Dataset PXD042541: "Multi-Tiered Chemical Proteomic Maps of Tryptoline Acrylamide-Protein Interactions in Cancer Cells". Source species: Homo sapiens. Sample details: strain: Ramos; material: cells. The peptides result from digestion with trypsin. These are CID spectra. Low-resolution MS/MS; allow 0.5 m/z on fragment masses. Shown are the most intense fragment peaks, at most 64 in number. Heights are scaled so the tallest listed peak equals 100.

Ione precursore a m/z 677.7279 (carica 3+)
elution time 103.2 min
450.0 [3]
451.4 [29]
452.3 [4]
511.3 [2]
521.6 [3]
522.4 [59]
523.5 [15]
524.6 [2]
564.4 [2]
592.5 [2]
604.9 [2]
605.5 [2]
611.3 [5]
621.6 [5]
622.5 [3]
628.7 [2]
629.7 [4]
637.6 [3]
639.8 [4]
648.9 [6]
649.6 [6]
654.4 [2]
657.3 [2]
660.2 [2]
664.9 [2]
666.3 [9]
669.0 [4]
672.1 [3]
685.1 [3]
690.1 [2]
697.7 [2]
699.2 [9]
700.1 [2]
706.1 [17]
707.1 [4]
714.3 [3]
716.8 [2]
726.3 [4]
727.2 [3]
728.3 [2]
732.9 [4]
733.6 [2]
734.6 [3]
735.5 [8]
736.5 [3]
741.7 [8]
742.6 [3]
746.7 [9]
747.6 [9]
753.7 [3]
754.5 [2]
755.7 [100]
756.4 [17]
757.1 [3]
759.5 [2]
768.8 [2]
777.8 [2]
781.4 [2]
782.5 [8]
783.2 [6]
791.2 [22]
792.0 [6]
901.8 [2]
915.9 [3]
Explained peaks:
mz,ion
451.4,y1 +K[TMTpro]
522.4,y2 +A
621.6,y3 +V
735.5,y4 +N
666.3,y10(2+)
706.1,b13(2+)
755.7,b14(2+) +V
791.2,b15(2+) +A
746.7,b14-H2O(2+)
452.3,y1 isotope
523.5,y2 isotope
622.5,y3 isotope
736.5,y4 isotope
Matches:
  SRPPFDVVIDGLNVAK[TMTpro]: 70%